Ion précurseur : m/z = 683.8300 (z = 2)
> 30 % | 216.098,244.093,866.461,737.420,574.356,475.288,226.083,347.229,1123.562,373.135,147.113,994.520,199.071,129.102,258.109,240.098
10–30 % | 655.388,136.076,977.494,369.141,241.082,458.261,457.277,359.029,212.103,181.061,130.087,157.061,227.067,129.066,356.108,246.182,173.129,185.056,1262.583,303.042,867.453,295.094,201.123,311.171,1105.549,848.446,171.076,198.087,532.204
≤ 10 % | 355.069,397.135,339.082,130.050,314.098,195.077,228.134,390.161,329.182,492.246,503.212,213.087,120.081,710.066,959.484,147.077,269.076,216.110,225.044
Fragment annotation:
mz,ion
147.113,y1 +K
246.182,y2 +V
347.229,y3 +T
475.288,y4 +Q
574.356,y5 +V
737.420,y6 +Y
866.461,y7 +E
994.520,y8 +Q
1123.562,y9 +E
244.093,b2 +NE
373.135,b3 +E
129.102,y1-H2O
130.087,y1-NH3
457.277,y4-H2O
458.261,y4-NH3
848.446,y7-H2O
977.494,y8-NH3
1105.549,y9-H2O
226.083,b2-H2O
227.067,b2-NH3
356.108,b3-NH3
216.098,a2
173.129,internal TV-CO
201.123,internal TV
228.134,internal VQ
240.098,internal EQ-H2O
258.109,internal EQ
311.171,internal VQT-H2O
329.182,internal VQT
492.246,internal YVQT
136.076,imm. Y
Sequences that fit: {"NEEQEYVQTVK": "99%"}
Chemical formula: C58H91N15O23
Theoretical neutral mass: 1365.6412 Da
Explained intensity: 69%
Cleavages seen: 9 of 10
Species: Homo sapiens
Measured neutral mass: 1365.645 Da
Termini: one end was not made by the enzyme
Residues whose order the peaks leave open: N1-E2

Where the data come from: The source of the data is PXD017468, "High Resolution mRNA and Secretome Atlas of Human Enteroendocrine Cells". Taxonomy: Homo sapiens. Experimental condition: material: organoid conditioned medium; treatment: forskolin; dose: 10 µM; time: 24 h secretion after 5 days differentiation; extract: 10 kDa filtrate, endogenous peptides. The protease used was trypsin. Instrument and fragmentation method: Q Exactive HF, HCD.